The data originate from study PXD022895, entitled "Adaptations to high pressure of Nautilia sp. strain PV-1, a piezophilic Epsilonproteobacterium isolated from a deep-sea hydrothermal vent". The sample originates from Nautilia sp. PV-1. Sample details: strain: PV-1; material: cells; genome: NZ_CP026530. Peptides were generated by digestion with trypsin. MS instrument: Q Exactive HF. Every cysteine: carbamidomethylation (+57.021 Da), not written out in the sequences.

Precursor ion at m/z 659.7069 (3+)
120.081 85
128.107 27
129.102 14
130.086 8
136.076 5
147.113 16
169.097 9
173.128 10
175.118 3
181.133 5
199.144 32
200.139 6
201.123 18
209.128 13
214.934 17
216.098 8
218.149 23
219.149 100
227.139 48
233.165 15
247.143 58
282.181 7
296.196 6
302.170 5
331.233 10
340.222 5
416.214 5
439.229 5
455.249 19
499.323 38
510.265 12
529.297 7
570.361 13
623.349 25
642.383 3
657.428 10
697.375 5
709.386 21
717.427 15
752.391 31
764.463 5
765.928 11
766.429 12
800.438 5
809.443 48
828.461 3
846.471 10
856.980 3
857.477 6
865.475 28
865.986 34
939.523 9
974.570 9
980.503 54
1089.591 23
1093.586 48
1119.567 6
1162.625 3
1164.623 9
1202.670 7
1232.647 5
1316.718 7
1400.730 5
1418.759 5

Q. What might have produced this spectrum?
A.
1. VFISLTNIDKEFAPALAK (prob. 99%)

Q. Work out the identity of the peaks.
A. 120.081 is immonium F, 129.102 is y1-H2O+, 130.086 is y1-NH3+, 147.113 is y1+, 169.097 is int(AP), 200.139 is y2-H2O+, 201.123 is y2-NH3+, 216.098 is int(TN), 218.149 is y2+, 219.149 is a2+, 247.143 is b2+, 282.181 is int(PAL), 302.170 is int(SLT), 331.233 is y3+, 416.214 is int(SLTN), 499.323 is y5+, 570.361 is y6+, 709.386 is y13++, 717.427 is y7+, 765.928 is y14++, 766.429 is y14++ iso1, 800.438 is y15-H2O++, 809.443 is y15++, 828.461 is y8-H2O+, 846.471 is y8+, 856.980 is y16-H2O++, 857.477 is y16-NH3++, 865.986 is y16++, 939.523 is y17++, 974.570 is y9+, 1089.591 is y10+, 1202.670 is y11+, 1316.718 is y12+, 1400.730 is y13-NH3+

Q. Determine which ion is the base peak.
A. m/z 219.149 is identified as a2+, representing the first 2 residues (VF), charge 1+, minus CO.